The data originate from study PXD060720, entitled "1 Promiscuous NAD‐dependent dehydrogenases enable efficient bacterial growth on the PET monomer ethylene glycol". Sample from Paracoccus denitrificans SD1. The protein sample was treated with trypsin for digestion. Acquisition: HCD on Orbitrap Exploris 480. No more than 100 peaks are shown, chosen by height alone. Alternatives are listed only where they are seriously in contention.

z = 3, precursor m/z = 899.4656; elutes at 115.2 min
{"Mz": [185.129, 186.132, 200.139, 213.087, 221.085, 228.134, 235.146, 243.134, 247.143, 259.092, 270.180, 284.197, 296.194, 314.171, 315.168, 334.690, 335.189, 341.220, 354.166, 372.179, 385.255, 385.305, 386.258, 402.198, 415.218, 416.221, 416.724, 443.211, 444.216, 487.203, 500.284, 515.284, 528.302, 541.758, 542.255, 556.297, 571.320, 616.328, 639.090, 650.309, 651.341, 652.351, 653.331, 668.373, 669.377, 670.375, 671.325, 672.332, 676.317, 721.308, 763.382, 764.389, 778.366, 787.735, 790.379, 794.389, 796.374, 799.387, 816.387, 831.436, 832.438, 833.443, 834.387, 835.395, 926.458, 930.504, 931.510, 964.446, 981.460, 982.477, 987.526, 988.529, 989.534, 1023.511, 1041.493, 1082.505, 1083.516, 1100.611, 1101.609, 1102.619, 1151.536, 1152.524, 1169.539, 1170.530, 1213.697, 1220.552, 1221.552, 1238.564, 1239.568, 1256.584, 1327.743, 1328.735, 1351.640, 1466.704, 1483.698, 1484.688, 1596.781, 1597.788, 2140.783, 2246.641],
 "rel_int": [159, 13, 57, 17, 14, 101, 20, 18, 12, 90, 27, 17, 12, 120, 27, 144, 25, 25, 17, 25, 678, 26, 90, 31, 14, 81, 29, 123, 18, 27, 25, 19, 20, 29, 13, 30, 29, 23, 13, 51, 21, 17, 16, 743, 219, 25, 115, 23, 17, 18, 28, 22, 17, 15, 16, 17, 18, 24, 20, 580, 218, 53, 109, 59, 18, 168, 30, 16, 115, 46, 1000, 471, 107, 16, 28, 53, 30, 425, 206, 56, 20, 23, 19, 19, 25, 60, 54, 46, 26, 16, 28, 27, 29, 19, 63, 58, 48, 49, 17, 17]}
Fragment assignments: 385.26 [y3+] | 500.28 [y4+] | 571.32 [y5+] | 668.37 [y6+] | 334.69 [y6++] | 831.44 [y7+] | 416.22 [y7++] | 930.50 [y8+] | 987.53 [y9+] | 1100.61 [y10+] | 1213.70 [y11+] | 1327.74 [y12+] | 185.13 [b2+] | 314.17 [b3+] | 443.21 [b4+] | 556.30 [b5+] | 671.33 [b6+] | 834.39 [b7+] | 981.46 [b8+] | 1082.51 [b9+] | 1169.54 [b10+] | 1483.70 [b13+] | 1596.78 [b14+] | 651.34 [y6-NH3+] | 1151.54 [b10-H2O+] | 1238.56 [b11-H2O+] | 1351.64 [b12-H2O+] | 415.22 [a4+] | 528.30 [a5+] | 200.14 [internal LN-CO] | 213.09 [internal DP] | 228.13 [internal LN] | 243.13 [internal LE] | 259.09 [internal EE] | 270.18 [internal LGV] | 284.20 [internal ILG] | 315.17 [internal SLN] | 341.22 [internal LNI] | 354.17 [internal LEE-H2O] | 372.18 [internal LEE] | 402.20 [internal SSLN] | 487.20 [internal EELD] | 186.13 [b2+ 13C] | 335.19 [y6++ 13C] | 386.26 [y3+ 13C] | 416.72 [y7++ 13C] | 444.22 [b4+ 13C] | 669.38 [y6+ 13C] | 670.38 [y6+ 13C2] | 672.33 [b6+ 13C] | 832.44 [y7+ 13C] | 833.44 [y7+ 13C2] | 835.40 [b7+ 13C] | 931.51 [y8+ 13C] | 988.53 [y9+ 13C] | 989.53 [y9+ 13C2] | 1083.52 [b9+ 13C] | 1101.61 [y10+ 13C] | 1102.62 [y10+ 13C2] | 1239.57 [b11-H2O+ 13C] | 1597.79 [b14+ 13C]
Top hit: ALEELDYFTSSLNILGVYPADPLR (0.99)
Modifications: none
Elemental formula: C124H190N28O39
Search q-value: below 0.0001
Species: Paracoccus denitrificans